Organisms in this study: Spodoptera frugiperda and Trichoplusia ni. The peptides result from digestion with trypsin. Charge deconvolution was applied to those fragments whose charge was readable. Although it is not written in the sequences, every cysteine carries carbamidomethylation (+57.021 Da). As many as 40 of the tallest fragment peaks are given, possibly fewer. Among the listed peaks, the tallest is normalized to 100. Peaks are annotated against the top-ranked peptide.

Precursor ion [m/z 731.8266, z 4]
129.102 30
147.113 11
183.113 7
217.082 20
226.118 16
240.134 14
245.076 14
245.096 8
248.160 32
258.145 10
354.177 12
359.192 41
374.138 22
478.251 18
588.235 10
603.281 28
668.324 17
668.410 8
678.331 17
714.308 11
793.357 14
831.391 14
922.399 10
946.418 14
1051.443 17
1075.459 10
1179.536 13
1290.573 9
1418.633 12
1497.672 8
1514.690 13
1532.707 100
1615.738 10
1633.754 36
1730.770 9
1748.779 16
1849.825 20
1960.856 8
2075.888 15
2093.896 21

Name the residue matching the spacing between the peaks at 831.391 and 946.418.
With a residue mass of 115.027, aspartate (D) matches the gap of 115.027.

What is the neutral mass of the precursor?
2923.277 Da, found by subtracting 1.00728 from the m/z and multiplying the difference by 4.

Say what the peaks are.
m/z 147.113: y1 +K
m/z 248.160: y2 +T
m/z 478.251: y4 +TE
m/z 678.331: y6 +AE
m/z 793.357: y7 +D
m/z 922.399: y8 +E
m/z 1051.443: y9 +E
m/z 1179.536: y10 +K
m/z 1532.707: y13 +PQQ
m/z 1633.754: y14 +T
m/z 1748.779: y15 +D
m/z 1849.825: y16 +T
m/z 2093.896: y18 +DE
m/z 258.145: b2 +KE
m/z 359.192: b3 +T
m/z 603.281: b5 +PM(ox)
m/z 831.391: b7 +EV
m/z 946.418: b8 +D
m/z 1075.459: b9 +E
m/z 129.102: y1-H2O
m/z 1290.573: y11-NH3
m/z 1418.633: y12-NH3
m/z 1514.690: y13-H2O
m/z 1615.738: y14-H2O
m/z 1730.770: y15-H2O
m/z 1960.856: y17-H2O
m/z 2075.888: y18-H2O
m/z 240.134: b2-H2O
m/z 668.324: b6-CH4SO
m/z 714.308: b6-H2O
m/z 217.082: int(TD)
m/z 226.118: int(PQ)
m/z 245.076: int(DE)
m/z 245.096: int(PM(ox))
m/z 354.177: int(PQQ)
m/z 374.138: int(PM(ox)E)
m/z 588.235: int(PM(ox)EVD)

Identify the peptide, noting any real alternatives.
KETPM(ox)EVDETDTPQQKEEDAETETK - near certain

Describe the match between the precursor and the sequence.
That is an error of +0.3 ppm, since the calculated m/z is 731.8264.

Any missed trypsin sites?
2: after K1 and K16.